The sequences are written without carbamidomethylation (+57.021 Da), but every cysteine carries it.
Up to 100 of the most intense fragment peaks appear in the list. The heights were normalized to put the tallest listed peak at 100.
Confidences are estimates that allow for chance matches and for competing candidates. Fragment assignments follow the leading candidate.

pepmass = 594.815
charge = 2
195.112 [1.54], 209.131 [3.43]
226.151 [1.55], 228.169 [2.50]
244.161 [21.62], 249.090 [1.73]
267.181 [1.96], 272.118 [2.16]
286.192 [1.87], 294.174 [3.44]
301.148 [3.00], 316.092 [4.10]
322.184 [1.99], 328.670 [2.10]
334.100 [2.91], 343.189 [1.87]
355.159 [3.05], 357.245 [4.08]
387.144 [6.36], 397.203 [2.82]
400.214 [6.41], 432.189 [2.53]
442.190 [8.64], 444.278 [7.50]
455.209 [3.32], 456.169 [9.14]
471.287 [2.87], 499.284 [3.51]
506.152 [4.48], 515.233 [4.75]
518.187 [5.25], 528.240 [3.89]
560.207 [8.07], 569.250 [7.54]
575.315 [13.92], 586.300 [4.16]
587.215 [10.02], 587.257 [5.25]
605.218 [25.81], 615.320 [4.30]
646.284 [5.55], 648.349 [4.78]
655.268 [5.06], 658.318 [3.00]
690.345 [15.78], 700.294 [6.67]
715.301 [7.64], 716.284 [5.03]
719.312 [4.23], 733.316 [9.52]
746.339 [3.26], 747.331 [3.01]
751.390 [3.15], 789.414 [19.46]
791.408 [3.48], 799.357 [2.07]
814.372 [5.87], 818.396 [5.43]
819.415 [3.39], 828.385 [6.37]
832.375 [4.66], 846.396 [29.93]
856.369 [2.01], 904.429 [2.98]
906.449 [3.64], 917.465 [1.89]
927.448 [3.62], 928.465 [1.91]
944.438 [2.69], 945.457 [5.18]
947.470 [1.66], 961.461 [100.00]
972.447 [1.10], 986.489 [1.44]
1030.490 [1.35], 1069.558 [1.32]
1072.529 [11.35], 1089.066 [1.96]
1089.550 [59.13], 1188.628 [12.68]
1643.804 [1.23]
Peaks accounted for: {"226.151": "y2-H2O", "228.169": "b2", "244.161": "y2", "267.181": "b3-H2O", "301.148": "internal KGD", "357.245": "y3", "387.144": "internal GDVD", "400.214": "b4", "444.278": "y4", "471.287": "a5", "499.284": "b5", "575.315": "y5", "586.300": "precursor-NH3^2+", "690.345": "y6", "789.414": "y7", "814.372": "b8-H2O", "832.375": "b8", "904.429": "y8", "917.465": "a9", "927.448": "b9-H2O", "944.438": "y9-NH3", "945.457": "b9", "961.461": "y9", "1072.529": "y10-NH3", "1089.550": "y10"}
Suggested sequence: VKGDVDMSLPK 0.99
Modifications: none
Theoretical neutral mass: 1187.6220 Da
Intensity explained: 53%
Backbone bonds with an ion: 9 of 10
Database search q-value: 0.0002
From protein: AHNAK nucleoprotein (Ahnak, E9Q616)

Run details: In terms of species, the sample is from Mus musculus. Sample conditions: material: sperm from caudal epididymis; time: 8 weeks old; multiplexed genotypes: Tmem232 knockout and wild type. Cleaved with trypsin. Tandem mass spectra were obtained on timsTOF Pro. Where isotope peaks gave a fragment's charge, it was converted to its singly charged m/z.